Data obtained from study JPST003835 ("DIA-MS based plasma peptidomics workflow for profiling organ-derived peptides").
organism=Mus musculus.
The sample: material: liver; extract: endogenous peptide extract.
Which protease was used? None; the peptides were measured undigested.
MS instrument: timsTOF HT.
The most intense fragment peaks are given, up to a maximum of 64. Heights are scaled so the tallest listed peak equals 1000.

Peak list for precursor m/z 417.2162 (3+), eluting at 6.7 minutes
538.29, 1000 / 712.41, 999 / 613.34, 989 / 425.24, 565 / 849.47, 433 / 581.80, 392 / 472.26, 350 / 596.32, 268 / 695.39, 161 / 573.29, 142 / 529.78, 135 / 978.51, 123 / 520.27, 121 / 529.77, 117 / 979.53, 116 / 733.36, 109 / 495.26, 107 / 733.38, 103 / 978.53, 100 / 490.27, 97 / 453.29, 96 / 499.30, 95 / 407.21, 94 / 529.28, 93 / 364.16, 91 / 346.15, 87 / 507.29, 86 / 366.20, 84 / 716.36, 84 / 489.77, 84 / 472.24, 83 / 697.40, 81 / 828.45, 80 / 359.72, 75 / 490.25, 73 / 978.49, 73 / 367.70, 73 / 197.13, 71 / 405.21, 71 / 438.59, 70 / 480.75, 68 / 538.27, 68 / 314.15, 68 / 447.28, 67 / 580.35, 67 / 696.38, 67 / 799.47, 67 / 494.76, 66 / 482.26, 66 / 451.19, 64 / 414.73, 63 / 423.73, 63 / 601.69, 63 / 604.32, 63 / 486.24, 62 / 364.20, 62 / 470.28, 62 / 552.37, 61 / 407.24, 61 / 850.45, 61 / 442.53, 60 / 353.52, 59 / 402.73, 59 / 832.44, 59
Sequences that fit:
  SSPEHVNRPIN (secure)
Formula: C52H84N18O18
Theoretical neutral mass: 1248.6211 Da
Intensity explained: 62%
Bond coverage: 7 of 10
Residues whose order the peaks leave open: R8-N11
Annotation:
PEH-H2O internal 346.15
PEH internal 364.16
y7^2 425.24
y8-H2O^2 480.75
y8^2 489.77
y8^2 M+1 490.27
y4 499.30
y9-H2O^2 529.28
y9-NH3^2 529.77
y9^2 538.29
y10-NH3^2 573.29
y10^2 581.80
y5-NH3 596.32
y5 613.34
y6-NH3 695.39
y6 712.41
PEHVNR internal 733.38
y7-NH3 832.44
y7 849.47
y8 978.51